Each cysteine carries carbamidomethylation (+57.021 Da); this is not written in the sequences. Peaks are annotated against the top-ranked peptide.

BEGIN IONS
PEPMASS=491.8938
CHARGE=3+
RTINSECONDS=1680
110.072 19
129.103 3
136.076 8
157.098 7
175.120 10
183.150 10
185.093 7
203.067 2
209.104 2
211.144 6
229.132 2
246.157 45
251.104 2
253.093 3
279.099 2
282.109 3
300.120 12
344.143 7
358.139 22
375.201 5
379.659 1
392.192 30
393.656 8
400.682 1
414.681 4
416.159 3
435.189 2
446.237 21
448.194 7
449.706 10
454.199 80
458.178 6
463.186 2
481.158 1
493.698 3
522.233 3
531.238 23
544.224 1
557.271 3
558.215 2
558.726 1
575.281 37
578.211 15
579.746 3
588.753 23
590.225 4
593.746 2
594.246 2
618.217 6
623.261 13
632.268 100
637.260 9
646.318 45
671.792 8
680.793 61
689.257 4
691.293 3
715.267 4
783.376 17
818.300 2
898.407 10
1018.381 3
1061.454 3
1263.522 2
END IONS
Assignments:
175.120 y1+
246.157 y2+
375.201 y3+
446.237 y4+
575.281 y5+
646.318 y6+
783.376 y7+
392.192 y7++
898.407 y8+
449.706 y8++
531.238 y9++
588.753 y10++
1263.522 y11+
632.268 y11++
680.793 y12++
454.199 y12+++
211.144 b2+
691.293 b6+
414.681 b7++
229.132 y2-NH3+
557.271 y5-H2O+
522.233 y9-H2O++
579.746 y10-H2O++
623.261 y11-H2O++
671.792 y12-H2O++
183.150 a2+
157.098 internal-PS-CO
185.093 internal-PS
203.067 internal-SD
209.104 internal-HA
251.104 internal-DY-CO
253.093 internal-DH
279.099 internal-DY
282.109 internal-PSD-H2O
300.120 internal-PSD
416.159 internal-YDH
463.186 internal-PSDY
481.158 internal-SDYD
578.211 internal-PSDYD
715.267 internal-PSDYDH
110.072 imm. H
136.076 imm. Y
Peptide: LPSDYDHAEAEAR, secure, 99%
Formula: C62H92N18O24
Bonds covered: 12 of 12
Source protein: Calumenin (CALU, O43852)
Location: 259-271
Organism: Homo sapiens
Order taken from the database: none

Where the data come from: The sample derives from Homo sapiens. MS/MS fragmentation: HCD.